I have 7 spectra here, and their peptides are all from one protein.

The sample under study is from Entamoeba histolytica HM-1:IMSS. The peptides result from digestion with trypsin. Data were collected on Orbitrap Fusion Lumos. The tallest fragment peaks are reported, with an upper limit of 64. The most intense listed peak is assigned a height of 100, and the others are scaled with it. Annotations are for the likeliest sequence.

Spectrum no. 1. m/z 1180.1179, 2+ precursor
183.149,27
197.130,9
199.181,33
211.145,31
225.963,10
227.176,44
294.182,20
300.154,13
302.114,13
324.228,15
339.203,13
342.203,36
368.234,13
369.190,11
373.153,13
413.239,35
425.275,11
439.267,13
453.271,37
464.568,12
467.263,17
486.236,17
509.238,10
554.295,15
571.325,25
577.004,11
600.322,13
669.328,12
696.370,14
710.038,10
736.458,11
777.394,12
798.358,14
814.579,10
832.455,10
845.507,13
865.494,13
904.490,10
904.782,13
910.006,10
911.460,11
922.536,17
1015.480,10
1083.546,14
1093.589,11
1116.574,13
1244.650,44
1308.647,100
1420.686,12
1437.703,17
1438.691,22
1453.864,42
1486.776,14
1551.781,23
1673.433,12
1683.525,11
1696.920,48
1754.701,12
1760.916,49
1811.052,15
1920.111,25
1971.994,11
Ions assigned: 199.181 -> a2; 227.176 -> b2; 294.182 -> y2; 300.154 -> int. LAD; 324.228 -> int. PLL; 373.153 -> int. ADW; 413.239 -> b4; 453.271 -> int. PLLE; 486.236 -> int. LADW; 669.328 -> y5; 696.370 -> b6; 798.358 -> y6; 911.460 -> y7; 922.536 -> b8; 1083.546 -> y9; 1244.650 -> y11-CH4SO; 1308.647 -> y11; 1420.686 -> y12-NH3; 1437.703 -> y12; 1486.776 -> y13-CH4SO; 1696.920 -> y15-CH4SO; 1760.916 -> y15
Proposed peptide: LLADWPLLEPQTAIEM[+15.9949]LDFK
Assignment confidence: 0.98
Could also be: nothing close
Probable co-eluting peptide: LIDVPIQQPAEVVLGTASVLGIK, 2+, precursor 1180.69. Ions: 342.203 -> b3; 845.507 -> y9; 1453.864 -> y15; 1920.111 -> y19

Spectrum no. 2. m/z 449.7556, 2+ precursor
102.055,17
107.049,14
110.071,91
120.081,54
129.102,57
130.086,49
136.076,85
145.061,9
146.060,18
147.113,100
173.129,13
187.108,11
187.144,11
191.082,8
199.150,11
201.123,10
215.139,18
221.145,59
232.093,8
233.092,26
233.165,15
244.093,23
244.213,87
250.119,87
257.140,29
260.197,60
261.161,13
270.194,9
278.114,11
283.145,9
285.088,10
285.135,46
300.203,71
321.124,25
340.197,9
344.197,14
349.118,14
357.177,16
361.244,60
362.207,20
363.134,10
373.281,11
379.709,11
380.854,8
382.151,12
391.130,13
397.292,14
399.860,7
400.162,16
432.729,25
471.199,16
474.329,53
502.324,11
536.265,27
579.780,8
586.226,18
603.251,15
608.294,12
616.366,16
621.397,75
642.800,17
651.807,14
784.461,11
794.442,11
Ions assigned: 120.081 -> immonium F; 129.102 -> y1-H2O; 130.086 -> y1-NH3; 136.076 -> immonium Y; 147.113 -> y1; 250.119 -> a2; 260.197 -> y2; 278.114 -> b2; 344.197 -> int. FIT-H2O; 361.244 -> y3; 362.207 -> int. FIT; 474.329 -> y4; 621.397 -> y5; 784.461 -> y6
Proposed peptide: NYFITLK
Assignment confidence: 0.99
Could also be: nothing close

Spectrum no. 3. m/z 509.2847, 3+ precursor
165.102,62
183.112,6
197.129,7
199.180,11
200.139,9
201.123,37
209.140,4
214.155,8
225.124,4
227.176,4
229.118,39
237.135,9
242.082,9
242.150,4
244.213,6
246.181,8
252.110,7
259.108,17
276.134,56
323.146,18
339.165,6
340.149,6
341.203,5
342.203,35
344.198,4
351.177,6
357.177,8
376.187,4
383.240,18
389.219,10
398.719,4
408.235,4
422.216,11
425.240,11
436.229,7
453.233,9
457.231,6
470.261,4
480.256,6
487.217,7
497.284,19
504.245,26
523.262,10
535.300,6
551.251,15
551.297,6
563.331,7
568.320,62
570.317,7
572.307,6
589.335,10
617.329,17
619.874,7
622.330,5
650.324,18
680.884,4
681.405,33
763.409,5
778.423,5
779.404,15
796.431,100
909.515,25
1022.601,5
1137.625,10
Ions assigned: 199.180 -> int. LI-CO; 201.123 -> int. LD-CO; 209.140 -> int. HV-CO; 214.155 -> int. QL-CO; 227.176 -> int. LI; 229.118 -> int. LD; 237.135 -> int. HV; 242.150 -> int. QL; 246.181 -> y2; 252.110 -> int. NH; 259.108 -> b2-NH3; 276.134 -> b2; 323.146 -> int. ANH; 341.203 -> y6++; 342.203 -> int. LDL; 351.177 -> int. NHV; 357.177 -> int. QLD; 383.240 -> y3; 389.219 -> b3; 398.719 -> y7++; 422.216 -> int. ANHV; 436.229 -> int. IANH; 457.231 -> int. DLID; 470.261 -> int. QLDL; 480.256 -> y4-NH3; 487.217 -> b4-NH3; 497.284 -> y4; 504.245 -> b4; 551.297 -> y5-NH3; 568.320 -> y5; 589.335 -> a5; 617.329 -> b5; 680.884 -> y12-H2O++; 681.405 -> y6; 778.423 -> y7-H2O; 779.404 -> y7-NH3; 796.431 -> y7; 909.515 -> y8; 1022.601 -> y9; 1137.625 -> y10
Proposed peptide: FQLDLIDIANHVK
Assignment confidence: 0.99
Could also be: nothing close

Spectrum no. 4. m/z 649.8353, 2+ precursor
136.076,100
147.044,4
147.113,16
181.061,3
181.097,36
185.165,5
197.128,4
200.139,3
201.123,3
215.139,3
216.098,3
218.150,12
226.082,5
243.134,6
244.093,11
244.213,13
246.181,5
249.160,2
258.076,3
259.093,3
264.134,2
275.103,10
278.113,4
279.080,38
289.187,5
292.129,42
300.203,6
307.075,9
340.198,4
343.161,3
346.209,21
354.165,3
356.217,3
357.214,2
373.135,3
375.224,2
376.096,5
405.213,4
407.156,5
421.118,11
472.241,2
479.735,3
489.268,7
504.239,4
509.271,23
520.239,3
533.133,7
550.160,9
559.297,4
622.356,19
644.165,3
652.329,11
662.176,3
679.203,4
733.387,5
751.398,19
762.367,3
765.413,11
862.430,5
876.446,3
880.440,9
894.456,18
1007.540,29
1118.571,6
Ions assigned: 136.076 -> immonium Y; 147.113 -> y1; 215.139 -> int. IE-CO; 216.098 -> int. NE-CO; 226.082 -> int. NE-H2O; 243.134 -> int. IE; 244.093 -> int. NE; 246.181 -> y2; 264.134 -> a2; 275.103 -> b2-NH3; 278.113 -> int. YN; 292.129 -> b2; 343.161 -> int. NEV; 356.217 -> int. IEL; 357.214 -> y3-H2O; 375.224 -> y3; 405.213 -> b3; 407.156 -> int. YNE; 472.241 -> y4-NH3; 489.268 -> y4; 520.239 -> int. ELYN; 559.297 -> y9-H2O++; 652.329 -> y5; 765.413 -> y6; 876.446 -> y7-H2O; 894.456 -> y7; 1007.540 -> y8; 1118.571 -> y9-NH3
Proposed peptide: YQIELYNEVK
Assignment confidence: 0.99
Could also be: nothing close

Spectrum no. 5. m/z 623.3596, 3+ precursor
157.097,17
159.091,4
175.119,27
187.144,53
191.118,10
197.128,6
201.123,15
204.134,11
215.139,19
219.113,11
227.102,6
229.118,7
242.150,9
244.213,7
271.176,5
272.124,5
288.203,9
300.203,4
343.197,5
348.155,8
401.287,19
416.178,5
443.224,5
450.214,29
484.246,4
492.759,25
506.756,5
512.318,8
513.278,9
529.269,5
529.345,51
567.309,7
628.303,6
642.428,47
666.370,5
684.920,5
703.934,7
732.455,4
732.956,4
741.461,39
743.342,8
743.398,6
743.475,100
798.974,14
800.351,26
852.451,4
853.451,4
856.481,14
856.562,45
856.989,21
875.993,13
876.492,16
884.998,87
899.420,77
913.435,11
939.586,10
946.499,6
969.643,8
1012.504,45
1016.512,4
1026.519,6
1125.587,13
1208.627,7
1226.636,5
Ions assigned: 157.097 -> b2; 175.119 -> y1; 187.144 -> int. LT-CO; 197.128 -> int. LT-H2O; 201.123 -> int. DL-CO; 215.139 -> int. LT; 229.118 -> int. DL; 242.150 -> int. LQ; 271.176 -> y2-NH3; 272.124 -> b3; 288.203 -> y2; 343.197 -> int. TLQ; 401.287 -> y3; 450.214 -> b8++; 506.756 -> b9++; 512.318 -> y4-NH3; 513.278 -> int. DLRQ; 529.345 -> y4; 642.428 -> y5; 684.920 -> y11++; 732.455 -> y12-H2O++; 732.956 -> y12-H2O++ 13C; 741.461 -> y12++; 743.475 -> y6; 798.974 -> y13++; 856.481 -> y14++; 856.562 -> y7; 856.989 -> y14++ 13C; 875.993 -> y15-H2O++; 876.492 -> y15-NH3++; 884.998 -> y15++; 899.420 -> b8; 969.643 -> y8; 1012.504 -> b9; 1125.587 -> b10; 1208.627 -> b11-H2O; 1226.636 -> b11
Proposed peptide: VGDDLRQDILTLQILR
Assignment confidence: 0.99
Could also be: nothing close

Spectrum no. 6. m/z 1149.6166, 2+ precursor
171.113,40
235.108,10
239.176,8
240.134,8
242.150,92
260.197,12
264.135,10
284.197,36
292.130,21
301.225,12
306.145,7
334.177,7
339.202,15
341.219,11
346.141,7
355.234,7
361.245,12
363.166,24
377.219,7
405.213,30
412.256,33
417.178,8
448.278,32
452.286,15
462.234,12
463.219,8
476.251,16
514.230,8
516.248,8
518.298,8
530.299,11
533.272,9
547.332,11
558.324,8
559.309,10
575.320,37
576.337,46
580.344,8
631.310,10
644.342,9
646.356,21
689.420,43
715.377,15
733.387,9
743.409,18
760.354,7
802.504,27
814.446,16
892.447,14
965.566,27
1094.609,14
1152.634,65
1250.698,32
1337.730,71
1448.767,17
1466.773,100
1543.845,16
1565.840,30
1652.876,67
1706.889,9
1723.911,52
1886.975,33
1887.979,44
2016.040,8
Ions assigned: 171.113 -> b2; 235.108 -> int. YA; 242.150 -> int. IQ; 260.197 -> y2; 264.135 -> int. QY-CO; 284.197 -> b3; 292.130 -> int. QY; 341.219 -> int. VIQ; 355.234 -> int. LLQ; 361.245 -> y3; 363.166 -> int. QYA; 405.213 -> int. IQY; 412.256 -> b4; 448.278 -> y4; 463.219 -> int. GEYL; 476.251 -> int. IQYA; 518.298 -> int. YLLQ; 558.324 -> y5-H2O; 559.309 -> y5-NH3; 575.320 -> b5; 576.337 -> y5; 646.356 -> b6; 689.420 -> y6; 715.377 -> b7-H2O; 733.387 -> b7; 802.504 -> y7; 814.446 -> b8-H2O; 965.566 -> y8; 1094.609 -> y9; 1250.698 -> y11; 1337.730 -> y12; 1448.767 -> y13-H2O; 1466.773 -> y13; 1565.840 -> y14; 1652.876 -> y15; 1706.889 -> y16-NH3; 1723.911 -> y16; 1886.975 -> y17; 1887.979 -> y17 13C
Proposed peptide: AVIQYASVESVGEYLLQSTLK
Assignment confidence: 0.99
Could also be: nothing close

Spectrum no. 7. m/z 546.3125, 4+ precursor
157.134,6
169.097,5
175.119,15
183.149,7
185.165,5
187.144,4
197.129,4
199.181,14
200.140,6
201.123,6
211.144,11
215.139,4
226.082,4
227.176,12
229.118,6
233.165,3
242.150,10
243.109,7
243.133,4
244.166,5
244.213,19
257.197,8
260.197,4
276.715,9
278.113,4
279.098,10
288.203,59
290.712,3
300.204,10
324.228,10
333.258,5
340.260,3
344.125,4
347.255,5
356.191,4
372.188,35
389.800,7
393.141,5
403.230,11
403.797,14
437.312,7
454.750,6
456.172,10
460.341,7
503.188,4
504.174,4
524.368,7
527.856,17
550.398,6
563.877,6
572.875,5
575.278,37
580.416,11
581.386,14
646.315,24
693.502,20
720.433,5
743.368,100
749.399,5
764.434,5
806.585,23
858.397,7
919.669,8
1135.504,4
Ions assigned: 169.097 -> int. PA; 175.119 -> y1; 183.149 -> int. PL-CO; 199.181 -> int. LL-CO; 201.123 -> int. DI-CO; 211.144 -> int. PL; 227.176 -> int. LL; 229.118 -> int. DI; 242.150 -> int. LQ; 243.109 -> int. QN; 257.197 -> b2; 278.113 -> int. NY; 279.098 -> int. YD; 288.203 -> y2; 290.712 -> b5++; 324.228 -> int. PLL; 340.260 -> int. LLL; 347.255 -> b6++; 356.191 -> int. LQN; 372.188 -> y7++; 393.141 -> int. NYD; 403.230 -> y3; 403.797 -> b7++; 437.312 -> int. PLLL; 456.172 -> int. PAGDD; 460.341 -> b8++; 524.368 -> b9++; 550.398 -> int. PLLLI; 572.875 -> b10-NH3++; 575.278 -> y5; 580.416 -> b5; 581.386 -> b10++; 646.315 -> y6; 693.502 -> b6; 720.433 -> b12++; 743.368 -> y7; 806.585 -> b7; 858.397 -> y8; 919.669 -> b8; 1135.504 -> y10
Proposed peptide: KKPLLLILQNYDPAGDDIR
Assignment confidence: 0.99
Could also be: nothing close

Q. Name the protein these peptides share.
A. phosphatidylinositol 3-kinase (EHI_095130, C4M4S6).

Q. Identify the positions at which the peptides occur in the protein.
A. AVIQYASVESVGEYLLQSTLK (161-181), NYFITLK (392-398), LLADWPLLEPQTAIEMLDFK (654-673), YQIELYNEVK (766-775), FQLDLIDIANHVK (776-788), KKPLLLILQNYDPAGDDIR (838-856), VGDDLRQDILTLQILR (861-876).

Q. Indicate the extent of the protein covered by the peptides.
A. Together they cover 106 out of 1124 residues (9%).